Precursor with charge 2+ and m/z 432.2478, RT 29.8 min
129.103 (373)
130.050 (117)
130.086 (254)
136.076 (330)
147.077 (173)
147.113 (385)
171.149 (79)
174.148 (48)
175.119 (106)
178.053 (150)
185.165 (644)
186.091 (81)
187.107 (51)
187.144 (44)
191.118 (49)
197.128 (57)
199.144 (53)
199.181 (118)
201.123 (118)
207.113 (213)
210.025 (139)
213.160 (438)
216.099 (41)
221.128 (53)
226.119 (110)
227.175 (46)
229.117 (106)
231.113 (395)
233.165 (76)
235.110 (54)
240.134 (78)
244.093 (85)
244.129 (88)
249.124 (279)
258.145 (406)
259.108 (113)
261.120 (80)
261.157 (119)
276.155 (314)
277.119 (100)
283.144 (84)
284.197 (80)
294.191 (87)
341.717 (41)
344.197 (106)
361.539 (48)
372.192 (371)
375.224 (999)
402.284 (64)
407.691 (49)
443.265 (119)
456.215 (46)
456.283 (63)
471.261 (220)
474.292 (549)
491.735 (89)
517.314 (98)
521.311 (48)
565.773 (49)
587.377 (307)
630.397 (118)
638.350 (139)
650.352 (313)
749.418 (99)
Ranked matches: {"EFLVVEK": "98%"}
Modifications: none
Elemental formula: C41H66N8O12
Monoisotopic mass: 862.4800 Da
Mass error: +1.2 ppm
Protein match: Myosin-2 heavy chain (mhcA, P08799)
Protein positions: 2033-2039
Taxon: Dictyostelium discoideum
Precursor neutral mass: 862.481 Da
Residues the ladder does not order: E1-F2
Peaks accounted for: 375.224 = y3, 185.165 = int LV-CO, 474.292 = y4, 213.160 = int LV, 258.145 = y2-H2O, 147.113 = y1, 129.103 = y1-H2O, 372.192 = b3-H2O, 276.155 = y2, 587.377 = y5, 249.124 = a2, 130.086 = y1-NH3, 471.261 = b4-H2O, 201.123 = int VE-CO, 259.108 = b2-H2O, 229.117 = int VE, 277.119 = b2, 294.191 = y5^2+, 171.149 = int VV-CO, 456.283 = y4-H2O, 199.144 = int VV

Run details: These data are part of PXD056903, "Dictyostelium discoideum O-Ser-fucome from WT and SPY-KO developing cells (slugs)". Source species: Dictyostelium discoideum. Anti-FOS antibody bead immunoprecipitation from CHAPS lysate, elution with methylfucoside in urea, reduction, alkylation, LysC/trypsin digestion, C18 cleanup; nanoLC 75 min gradient, Q Exactive Plus, stepped HCD, top 20. Experimental condition: strain: AX3; genotype: wild type; treatment: immunoprecipitation with anti-O-Ser-fucose antibody; extract: anti-FOS immunoprecipitate. For digestion, trypsin was used. Mass spectrometer: Q Exactive Plus. Fragmentation method: HCD.